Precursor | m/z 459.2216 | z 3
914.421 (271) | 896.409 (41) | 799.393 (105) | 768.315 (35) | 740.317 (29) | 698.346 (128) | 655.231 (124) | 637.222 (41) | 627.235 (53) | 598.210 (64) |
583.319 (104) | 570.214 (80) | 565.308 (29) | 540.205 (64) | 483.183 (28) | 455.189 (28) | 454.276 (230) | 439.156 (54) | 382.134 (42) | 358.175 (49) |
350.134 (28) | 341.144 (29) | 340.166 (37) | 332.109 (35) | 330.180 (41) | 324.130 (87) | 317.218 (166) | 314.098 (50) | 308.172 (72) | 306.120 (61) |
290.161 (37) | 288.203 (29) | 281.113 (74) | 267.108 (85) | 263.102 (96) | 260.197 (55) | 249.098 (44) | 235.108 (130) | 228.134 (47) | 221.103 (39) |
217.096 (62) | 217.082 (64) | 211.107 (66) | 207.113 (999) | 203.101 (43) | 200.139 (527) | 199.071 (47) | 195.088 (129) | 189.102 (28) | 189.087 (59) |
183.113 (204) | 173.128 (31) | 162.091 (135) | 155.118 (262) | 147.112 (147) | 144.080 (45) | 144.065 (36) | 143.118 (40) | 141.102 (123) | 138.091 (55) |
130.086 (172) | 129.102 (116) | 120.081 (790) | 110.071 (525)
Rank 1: NLSFDTDEHGLK
Confidence: 0.99
Not ruled out: nothing close
PTMs: none
Calculated mass: 1374.6416 Da
Bond coverage: 9 of 11
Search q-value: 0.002
Species: Mytilus galloprovincialis
Order not shown by the fragments: N1-L2, S3-F4
Assignments: y1 = 147.112, y2 = 260.197, y3 = 317.218, y4 = 454.276, y5 = 583.319, y6 = 698.346, y7 = 799.393, y8 = 914.421, b2 = 228.134, y1-H2O = 129.102, y1-NH3 = 130.086, y5-H2O = 565.308, y8-H2O = 896.409, b2-NH3 = 211.107, a2 = 200.139, int(DT-CO) = 189.087, int(HG) = 195.088, int(DT-H2O) = 199.071, int(SF-CO) = 207.113, int(DT) = 217.082, int(SF-H2O) = 217.096, int(SF) = 235.108, int(EH-H2O) = 249.098, int(FD) = 263.102, int(EH) = 267.108, int(EHG-H2O) = 306.120, int(HGL) = 308.172, int(DTD-H2O) = 314.098, int(EHG) = 324.130, int(DTD) = 332.109, int(SFD) = 350.134, int(DEH) = 382.134, int(DEHG) = 439.156, int(TDEH) = 483.183, imm. H = 110.071, imm. F = 120.081

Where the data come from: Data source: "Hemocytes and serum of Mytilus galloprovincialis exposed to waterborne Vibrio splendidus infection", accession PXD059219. Sample organism: Mytilus galloprovincialis. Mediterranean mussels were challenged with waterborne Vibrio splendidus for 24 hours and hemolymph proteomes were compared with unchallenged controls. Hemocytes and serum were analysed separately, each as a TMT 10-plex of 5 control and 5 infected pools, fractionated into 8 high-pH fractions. Experimental condition: run type: fraction series; material: hemocytes; tmt mix: 5 control and 5 Vibrio splendidus infected pools; fraction: high pH fraction 1. The protein sample was treated with trypsin for digestion. The measurements were made on LTQ Orbitrap Elite.